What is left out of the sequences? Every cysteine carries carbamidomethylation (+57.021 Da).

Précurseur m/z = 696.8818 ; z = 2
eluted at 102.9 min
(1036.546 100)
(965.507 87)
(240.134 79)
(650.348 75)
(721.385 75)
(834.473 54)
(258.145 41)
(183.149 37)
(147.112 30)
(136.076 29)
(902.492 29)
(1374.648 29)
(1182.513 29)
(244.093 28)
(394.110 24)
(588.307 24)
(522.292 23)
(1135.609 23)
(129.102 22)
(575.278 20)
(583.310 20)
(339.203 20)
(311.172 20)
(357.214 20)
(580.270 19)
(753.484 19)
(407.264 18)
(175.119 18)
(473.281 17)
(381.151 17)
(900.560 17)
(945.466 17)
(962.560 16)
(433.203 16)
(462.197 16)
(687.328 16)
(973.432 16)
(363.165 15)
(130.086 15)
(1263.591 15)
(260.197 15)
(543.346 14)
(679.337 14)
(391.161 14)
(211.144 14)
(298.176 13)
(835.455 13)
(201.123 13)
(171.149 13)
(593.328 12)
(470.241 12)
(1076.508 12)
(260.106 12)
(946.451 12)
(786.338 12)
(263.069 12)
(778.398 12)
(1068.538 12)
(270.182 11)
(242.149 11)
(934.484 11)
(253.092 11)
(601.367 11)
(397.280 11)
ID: ASVVAMLAGADFIK
Confidence in the match: 99%
Runners-up: none
Chemical formula: C63H105N15O18S; Theoretical neutral mass: 1391.7483 Da; Error: +0.6 ppm; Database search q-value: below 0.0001; Protein match: deoxyribose-phosphate aldolase (g.30747, A0A1B6EKE6); Protein positions: 56-69; Residues whose order the peaks leave open: A1-V3
Marked peaks: y1 = 147.112; y2 = 260.197; y3 = 407.264; y4 = 522.292; y5 = 593.328; y6 = 650.348; y7 = 721.385; y8 = 834.473; y9 = 965.507; y10 = 1036.546; y11 = 1135.609; b3 = 258.145; b4 = 357.214; y1-H2O = 129.102; y1-NH3 = 130.086; b3-H2O = 240.134; b4-H2O = 339.203; internal LAG = 242.149; internal GAD = 244.093; internal VVA = 270.182; internal GADF = 391.161

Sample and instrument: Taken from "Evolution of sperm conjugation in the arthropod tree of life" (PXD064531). Protein cleavage by trypsin. Spectra were acquired on Orbitrap Fusion Lumos.